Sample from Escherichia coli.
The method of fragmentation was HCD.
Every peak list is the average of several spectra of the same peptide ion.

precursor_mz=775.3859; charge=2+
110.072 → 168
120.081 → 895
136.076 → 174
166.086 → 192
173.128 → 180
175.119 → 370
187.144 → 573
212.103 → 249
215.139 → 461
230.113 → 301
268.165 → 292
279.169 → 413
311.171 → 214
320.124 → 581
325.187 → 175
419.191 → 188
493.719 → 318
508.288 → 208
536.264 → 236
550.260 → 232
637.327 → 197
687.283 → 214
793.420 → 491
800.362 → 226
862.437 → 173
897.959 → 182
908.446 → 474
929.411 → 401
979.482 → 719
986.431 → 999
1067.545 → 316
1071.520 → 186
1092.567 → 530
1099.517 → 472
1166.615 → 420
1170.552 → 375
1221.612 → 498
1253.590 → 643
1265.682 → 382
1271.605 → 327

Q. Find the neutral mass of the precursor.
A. 1548.757 Da, the result of (m/z minus 1.00728) times 2.

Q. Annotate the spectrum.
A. 986.431 (b8), 120.081 (immonium F), 1253.590 (b11-H2O), 187.144 (int. TL-CO), 1099.517 (b9), 215.139 (int. TL), 279.169 (y2), 929.411 (b7), 1170.552 (b10), 1271.605 (b11), 493.719 (b8++), 550.260 (b9++), 800.362 (b6), 687.283 (b5), 166.086 (y1), 1071.520 (a9)

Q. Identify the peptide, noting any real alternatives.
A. DWRNDIEGLATLF (prob. 99%)

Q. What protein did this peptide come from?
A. Probable hydrolase YcaC (ycaC, P21367), residues 175 to 187.

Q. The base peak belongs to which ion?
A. The peak at m/z 986.431 belongs to b8, i.e. the first 8 residues (DWRNDIEG), charge 1+.

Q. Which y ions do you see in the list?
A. y1 and y2.